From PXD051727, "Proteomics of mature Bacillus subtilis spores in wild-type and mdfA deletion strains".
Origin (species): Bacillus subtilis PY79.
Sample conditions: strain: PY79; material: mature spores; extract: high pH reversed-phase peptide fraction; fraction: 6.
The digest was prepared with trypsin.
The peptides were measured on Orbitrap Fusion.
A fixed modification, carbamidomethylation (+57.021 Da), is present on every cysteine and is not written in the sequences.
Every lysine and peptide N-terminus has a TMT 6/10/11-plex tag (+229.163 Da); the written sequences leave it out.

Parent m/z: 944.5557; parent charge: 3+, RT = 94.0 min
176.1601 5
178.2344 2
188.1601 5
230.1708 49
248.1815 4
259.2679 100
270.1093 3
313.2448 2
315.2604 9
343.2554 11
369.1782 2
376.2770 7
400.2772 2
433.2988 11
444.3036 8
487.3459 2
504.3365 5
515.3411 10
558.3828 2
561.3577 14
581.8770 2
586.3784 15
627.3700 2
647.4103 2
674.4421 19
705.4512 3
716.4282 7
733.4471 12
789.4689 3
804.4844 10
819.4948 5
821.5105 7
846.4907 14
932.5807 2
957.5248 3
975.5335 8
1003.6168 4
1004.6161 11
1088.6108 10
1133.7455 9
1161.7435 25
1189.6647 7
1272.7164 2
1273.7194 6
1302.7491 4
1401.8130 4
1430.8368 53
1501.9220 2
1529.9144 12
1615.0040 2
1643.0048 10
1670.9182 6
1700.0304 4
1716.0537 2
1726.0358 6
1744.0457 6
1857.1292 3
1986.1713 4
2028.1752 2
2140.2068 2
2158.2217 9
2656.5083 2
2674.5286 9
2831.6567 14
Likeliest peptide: LTAAFAKPGDVLTLEGDLGAGK [99%]
Formula: C120[13C]12H218N27[15N]3O37; Calculated mass: 2830.6413 Da; Error: +1.4 ppm; Explained intensity: 70%; Bond coverage: 19 of 21; Protein's organism: Bacillus subtilis; Measured neutral mass: 2830.645 Da; Order not fixed by the main ion series: P8-D10
What each peak is:
376.28	y1
433.30	y2
504.34	y3
561.36	y4
674.44	y5
789.47	y6
846.49	y7
975.53	y8
1088.61	y9
1189.66	y10
1302.75	y11
1401.81	y12
1670.92	y15
2028.18	y16
343.26	b1
444.30	b2
515.34	b3
586.38	b4
733.45	b5
804.48	b6
1161.74	b7
1430.84	b10
1529.91	b11
1643.00	b12
1744.05	b13
1857.13	b14
1986.17	b15
2158.22	b17
957.52	y8-H2O
1726.04	b13-H2O
2140.21	b17-H2O
315.26	a1
487.35	a3
558.38	a4
705.45	a5
1133.75	a7
1501.92	a11
1615.00	a12
1716.05	a13
2831.66	p
270.11	internal PGD
369.18	internal PGDV
627.37	internal KPGD
647.41	internal AFAK
230.17	tag ion